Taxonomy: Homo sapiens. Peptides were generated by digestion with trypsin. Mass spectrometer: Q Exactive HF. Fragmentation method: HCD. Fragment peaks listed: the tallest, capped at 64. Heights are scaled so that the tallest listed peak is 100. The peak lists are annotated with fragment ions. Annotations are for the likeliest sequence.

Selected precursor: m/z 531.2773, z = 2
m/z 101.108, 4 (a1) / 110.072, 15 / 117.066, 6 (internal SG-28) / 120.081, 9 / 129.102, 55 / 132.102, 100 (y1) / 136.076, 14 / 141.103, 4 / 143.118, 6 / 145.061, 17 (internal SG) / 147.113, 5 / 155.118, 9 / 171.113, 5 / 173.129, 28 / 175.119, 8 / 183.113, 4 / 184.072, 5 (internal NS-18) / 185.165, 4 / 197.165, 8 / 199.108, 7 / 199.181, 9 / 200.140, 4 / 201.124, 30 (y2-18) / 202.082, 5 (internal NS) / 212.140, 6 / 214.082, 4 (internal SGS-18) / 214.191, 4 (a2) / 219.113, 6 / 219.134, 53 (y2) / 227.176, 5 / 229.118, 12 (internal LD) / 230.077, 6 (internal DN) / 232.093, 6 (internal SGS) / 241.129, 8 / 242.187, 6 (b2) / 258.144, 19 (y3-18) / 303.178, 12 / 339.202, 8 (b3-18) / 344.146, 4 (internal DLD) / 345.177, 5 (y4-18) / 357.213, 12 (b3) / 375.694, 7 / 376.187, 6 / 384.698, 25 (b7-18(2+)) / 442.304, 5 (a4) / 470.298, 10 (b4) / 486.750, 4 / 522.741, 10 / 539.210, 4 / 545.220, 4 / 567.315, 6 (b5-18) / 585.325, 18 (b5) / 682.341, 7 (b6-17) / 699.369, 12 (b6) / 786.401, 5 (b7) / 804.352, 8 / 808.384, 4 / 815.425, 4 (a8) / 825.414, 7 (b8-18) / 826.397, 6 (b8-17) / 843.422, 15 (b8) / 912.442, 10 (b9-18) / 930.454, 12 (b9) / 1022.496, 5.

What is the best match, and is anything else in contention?
1. KLDLDNSGSL (confidence 99%)

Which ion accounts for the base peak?
For m/z 132.102, the assignment is y1: the last residue (L), charge 1+.